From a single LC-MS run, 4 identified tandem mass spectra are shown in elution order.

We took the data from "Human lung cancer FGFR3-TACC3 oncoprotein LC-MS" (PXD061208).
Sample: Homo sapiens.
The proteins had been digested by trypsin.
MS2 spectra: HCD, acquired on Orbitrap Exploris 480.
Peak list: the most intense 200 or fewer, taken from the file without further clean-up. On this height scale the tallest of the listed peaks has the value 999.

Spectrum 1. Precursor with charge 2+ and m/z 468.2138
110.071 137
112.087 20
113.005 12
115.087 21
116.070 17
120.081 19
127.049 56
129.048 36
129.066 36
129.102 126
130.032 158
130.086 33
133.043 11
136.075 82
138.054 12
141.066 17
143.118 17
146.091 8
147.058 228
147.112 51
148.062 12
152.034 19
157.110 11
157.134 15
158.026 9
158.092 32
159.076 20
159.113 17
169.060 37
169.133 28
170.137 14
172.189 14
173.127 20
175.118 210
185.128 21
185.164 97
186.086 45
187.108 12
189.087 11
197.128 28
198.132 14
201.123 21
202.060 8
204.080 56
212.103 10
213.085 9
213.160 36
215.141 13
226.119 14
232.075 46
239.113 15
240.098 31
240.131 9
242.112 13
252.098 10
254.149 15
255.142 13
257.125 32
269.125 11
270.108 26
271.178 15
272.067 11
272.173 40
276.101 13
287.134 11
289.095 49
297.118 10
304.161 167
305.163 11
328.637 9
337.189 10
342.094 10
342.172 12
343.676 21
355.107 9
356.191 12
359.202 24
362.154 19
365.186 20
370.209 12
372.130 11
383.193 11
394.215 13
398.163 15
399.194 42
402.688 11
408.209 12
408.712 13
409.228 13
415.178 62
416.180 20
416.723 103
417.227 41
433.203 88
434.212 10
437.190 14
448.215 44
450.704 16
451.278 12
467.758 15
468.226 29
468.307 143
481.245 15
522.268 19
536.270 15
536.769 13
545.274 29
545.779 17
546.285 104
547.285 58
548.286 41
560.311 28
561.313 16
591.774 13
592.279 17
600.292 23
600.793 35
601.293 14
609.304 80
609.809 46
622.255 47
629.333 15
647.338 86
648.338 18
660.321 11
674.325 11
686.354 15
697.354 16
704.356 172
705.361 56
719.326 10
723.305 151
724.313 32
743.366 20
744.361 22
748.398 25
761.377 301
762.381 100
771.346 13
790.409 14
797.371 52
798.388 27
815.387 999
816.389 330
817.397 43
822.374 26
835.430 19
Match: C[+71.0371]GGTLEER
ID confidence: 0.90
Protein match: Splicing factor 3A subunit 3 (SF3A3, Q12874)
Peak identities: 175.118 -> y1 | 304.161 -> y2 | 433.203 -> y3 | 546.285 -> y4 | 647.338 -> y5 | 704.356 -> y6 | 761.377 -> y7 | 232.075 -> b2 | 289.095 -> b3 | 157.110 -> y1-H2O | 158.092 -> y1-NH3 | 287.134 -> y2-NH3 | 343.676 -> y6-H2O++ | 743.366 -> y7-H2O | 372.130 -> b4-H2O | 147.058 -> a1 | 204.080 -> a2 | 112.087 -> imm R-NH3 | 148.062 -> a1 M+1 | 305.163 -> y2 M+1 | 547.285 -> y4 M+1 | 548.286 -> y4 M+2 | 648.338 -> y5 M+1 | 705.361 -> y6 M+1 | 762.381 -> y7 M+1

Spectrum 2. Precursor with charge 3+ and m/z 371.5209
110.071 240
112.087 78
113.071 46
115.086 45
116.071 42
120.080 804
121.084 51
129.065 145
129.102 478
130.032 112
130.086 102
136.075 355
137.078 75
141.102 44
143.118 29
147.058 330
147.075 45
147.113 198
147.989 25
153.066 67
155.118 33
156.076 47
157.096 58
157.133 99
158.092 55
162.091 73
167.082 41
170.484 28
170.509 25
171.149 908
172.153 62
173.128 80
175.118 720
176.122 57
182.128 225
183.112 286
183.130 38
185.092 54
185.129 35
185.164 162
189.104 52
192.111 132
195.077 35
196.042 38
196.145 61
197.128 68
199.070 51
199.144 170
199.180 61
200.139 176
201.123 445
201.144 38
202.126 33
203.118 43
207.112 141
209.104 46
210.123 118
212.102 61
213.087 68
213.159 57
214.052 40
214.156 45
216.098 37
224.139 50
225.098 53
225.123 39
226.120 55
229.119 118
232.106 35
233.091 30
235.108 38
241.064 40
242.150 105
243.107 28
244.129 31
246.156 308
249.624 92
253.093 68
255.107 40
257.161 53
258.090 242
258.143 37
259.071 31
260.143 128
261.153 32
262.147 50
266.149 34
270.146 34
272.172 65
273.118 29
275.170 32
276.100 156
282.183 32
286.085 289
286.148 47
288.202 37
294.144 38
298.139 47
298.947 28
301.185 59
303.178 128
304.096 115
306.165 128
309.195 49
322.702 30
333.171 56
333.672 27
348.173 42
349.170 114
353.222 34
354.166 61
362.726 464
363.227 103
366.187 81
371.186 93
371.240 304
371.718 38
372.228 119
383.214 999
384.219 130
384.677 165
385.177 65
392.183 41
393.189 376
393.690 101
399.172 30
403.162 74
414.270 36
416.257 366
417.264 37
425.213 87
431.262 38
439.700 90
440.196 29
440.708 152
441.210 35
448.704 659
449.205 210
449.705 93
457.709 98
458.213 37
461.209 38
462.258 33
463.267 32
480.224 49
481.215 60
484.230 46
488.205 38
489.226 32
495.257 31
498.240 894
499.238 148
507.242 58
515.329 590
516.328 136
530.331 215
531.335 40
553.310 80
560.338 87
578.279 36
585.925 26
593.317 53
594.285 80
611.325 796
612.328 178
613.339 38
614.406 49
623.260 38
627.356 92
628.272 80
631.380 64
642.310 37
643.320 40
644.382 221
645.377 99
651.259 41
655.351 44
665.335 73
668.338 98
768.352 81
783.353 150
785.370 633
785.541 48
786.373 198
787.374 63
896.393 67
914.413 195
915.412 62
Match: VVEC[+71.0371]LDHAR
ID confidence: 0.90
Protein match: Dual specificity protein kinase CLK3 (CLK3, P49761)
Peak identities: 175.118 -> y1 | 246.156 -> y2 | 383.214 -> y3 | 192.111 -> y3++ | 498.240 -> y4 | 249.624 -> y4++ | 611.325 -> y5 | 306.165 -> y5++ | 785.370 -> y6 | 393.189 -> y6++ | 914.413 -> y7 | 457.709 -> y7++ | 507.242 -> y8++ | 199.144 -> b2 | 158.092 -> y1-NH3 | 366.187 -> y3-NH3 | 481.215 -> y4-NH3 | 593.317 -> y5-H2O | 384.677 -> y6-NH3++ | 448.704 -> y7-H2O++ | 171.149 -> a2 | 201.123 -> int. VE-CO | 209.104 -> int. HA | 225.098 -> int. DH-CO | 229.119 -> int. VE | 253.093 -> int. DH | 276.100 -> int. EC[+71.0371]-CO | 286.085 -> int. EC[+71.0371]-H2O | 304.096 -> int. EC[+71.0371] | 403.162 -> int. VEC[+71.0371] | 110.071 -> imm H | 112.087 -> imm R-NH3 | 172.153 -> a2 M+1 | 176.122 -> y1 M+1 | 202.126 -> int. VE-CO M+1 | 384.219 -> y3 M+1 | 385.177 -> y6-NH3++ M+1 | 393.690 -> y6++ M+1 | 449.205 -> y7-H2O++ M+1 | 449.705 -> y7-H2O++ M+2 | 458.213 -> y7++ M+1 | 499.238 -> y4 M+1 | 612.328 -> y5 M+1 | 786.373 -> y6 M+1 | 787.374 -> y6 M+2 | 915.412 -> y7 M+1

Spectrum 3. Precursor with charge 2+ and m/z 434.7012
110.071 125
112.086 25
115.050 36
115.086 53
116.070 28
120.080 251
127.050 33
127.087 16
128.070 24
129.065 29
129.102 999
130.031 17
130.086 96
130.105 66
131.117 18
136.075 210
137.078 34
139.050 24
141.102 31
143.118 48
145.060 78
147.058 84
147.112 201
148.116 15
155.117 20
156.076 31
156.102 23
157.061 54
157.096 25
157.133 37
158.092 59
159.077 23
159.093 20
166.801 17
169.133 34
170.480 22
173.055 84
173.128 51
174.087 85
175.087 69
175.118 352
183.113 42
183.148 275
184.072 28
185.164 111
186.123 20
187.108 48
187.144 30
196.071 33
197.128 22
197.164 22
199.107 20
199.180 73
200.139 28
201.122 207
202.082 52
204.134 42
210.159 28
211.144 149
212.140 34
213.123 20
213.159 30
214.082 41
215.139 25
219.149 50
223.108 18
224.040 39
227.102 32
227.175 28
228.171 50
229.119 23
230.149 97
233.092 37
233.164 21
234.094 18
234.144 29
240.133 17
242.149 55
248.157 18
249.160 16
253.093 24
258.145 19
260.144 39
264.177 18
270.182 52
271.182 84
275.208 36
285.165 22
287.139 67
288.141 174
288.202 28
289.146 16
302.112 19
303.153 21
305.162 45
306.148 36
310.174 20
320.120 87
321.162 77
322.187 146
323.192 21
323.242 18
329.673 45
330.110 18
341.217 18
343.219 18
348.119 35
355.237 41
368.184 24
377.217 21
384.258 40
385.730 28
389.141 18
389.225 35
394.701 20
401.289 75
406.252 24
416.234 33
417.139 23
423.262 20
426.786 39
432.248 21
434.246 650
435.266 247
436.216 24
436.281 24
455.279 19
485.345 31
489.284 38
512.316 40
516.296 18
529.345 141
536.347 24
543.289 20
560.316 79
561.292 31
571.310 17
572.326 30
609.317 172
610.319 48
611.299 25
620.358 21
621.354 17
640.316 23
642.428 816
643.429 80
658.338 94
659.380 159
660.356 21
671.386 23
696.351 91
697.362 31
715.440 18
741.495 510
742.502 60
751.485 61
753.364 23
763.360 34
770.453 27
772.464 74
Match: DGSC[+71.0371]LFR
ID confidence: 0.90
Protein match: OTU domain-containing protein 4 (OTUD4, Q01804)
Peak identities: 175.118 -> y1 | 322.187 -> y2 | 609.317 -> y4 | 305.162 -> y4++ | 696.351 -> y5 | 753.364 -> y6 | 173.055 -> b2 | 158.092 -> y1-NH3 | 368.184 -> y6-H2O++ | 145.060 -> a2 | 112.086 -> imm R-NH3 | 120.080 -> imm F | 323.192 -> y2 M+1 | 610.319 -> y4 M+1

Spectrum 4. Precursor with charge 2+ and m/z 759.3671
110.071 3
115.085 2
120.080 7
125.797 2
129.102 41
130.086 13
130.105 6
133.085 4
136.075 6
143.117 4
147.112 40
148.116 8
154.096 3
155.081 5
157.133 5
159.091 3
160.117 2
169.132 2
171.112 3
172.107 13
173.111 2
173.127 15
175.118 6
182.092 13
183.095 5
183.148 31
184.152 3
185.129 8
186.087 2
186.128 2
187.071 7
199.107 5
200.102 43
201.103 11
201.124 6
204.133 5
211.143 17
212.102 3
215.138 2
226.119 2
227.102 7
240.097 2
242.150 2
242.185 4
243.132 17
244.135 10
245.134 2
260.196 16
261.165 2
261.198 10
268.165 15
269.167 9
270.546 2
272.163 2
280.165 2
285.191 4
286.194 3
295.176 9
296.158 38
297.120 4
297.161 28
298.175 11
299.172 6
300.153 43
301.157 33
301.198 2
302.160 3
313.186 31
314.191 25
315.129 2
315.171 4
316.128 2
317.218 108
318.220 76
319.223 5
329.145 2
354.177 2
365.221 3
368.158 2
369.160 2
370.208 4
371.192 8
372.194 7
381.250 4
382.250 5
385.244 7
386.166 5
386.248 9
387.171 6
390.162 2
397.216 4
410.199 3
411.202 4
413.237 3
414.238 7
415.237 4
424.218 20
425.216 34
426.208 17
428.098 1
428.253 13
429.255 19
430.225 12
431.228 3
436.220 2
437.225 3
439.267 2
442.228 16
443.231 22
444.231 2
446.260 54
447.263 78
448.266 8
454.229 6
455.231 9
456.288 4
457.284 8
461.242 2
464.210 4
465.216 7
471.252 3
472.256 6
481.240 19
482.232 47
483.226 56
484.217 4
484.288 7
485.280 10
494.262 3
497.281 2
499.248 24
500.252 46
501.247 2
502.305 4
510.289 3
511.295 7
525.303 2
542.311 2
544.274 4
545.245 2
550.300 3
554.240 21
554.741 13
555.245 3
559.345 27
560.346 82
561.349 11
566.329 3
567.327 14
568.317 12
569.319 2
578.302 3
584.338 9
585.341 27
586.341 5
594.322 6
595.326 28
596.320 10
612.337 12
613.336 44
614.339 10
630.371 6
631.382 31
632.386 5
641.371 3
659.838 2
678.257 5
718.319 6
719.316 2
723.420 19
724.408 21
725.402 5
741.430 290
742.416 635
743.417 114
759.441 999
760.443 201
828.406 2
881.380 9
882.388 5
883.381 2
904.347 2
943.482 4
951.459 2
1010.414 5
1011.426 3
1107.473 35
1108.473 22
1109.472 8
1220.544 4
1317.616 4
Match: SLPLPEYC[+71.0371]NPEGK
ID confidence: 0.90
Protein match: Probable JmjC domain-containing histone demethylation protein 2C (JMJD1C, Q15652)
Peak identities: 147.112 -> y1 | 204.133 -> y2 | 430.225 -> y4 | 544.274 -> y5 | 718.319 -> y6 | 881.380 -> y7 | 1010.414 -> y8 | 1107.473 -> y9 | 554.240 -> y9++ | 1317.616 -> y11 | 201.124 -> b2 | 298.175 -> b3 | 129.102 -> y1-H2O | 130.086 -> y1-NH3 | 280.165 -> b3-H2O | 173.127 -> a2 | 136.075 -> imm Y | 130.105 -> y1-H2O M+1 | 148.116 -> y1 M+1 | 431.228 -> y4 M+1 | 554.741 -> y9++ M+1 | 555.245 -> y9++ M+2 | 719.316 -> y6 M+1 | 882.388 -> y7 M+1 | 1011.426 -> y8 M+1 | 1108.473 -> y9 M+1 | 1109.472 -> y9 M+2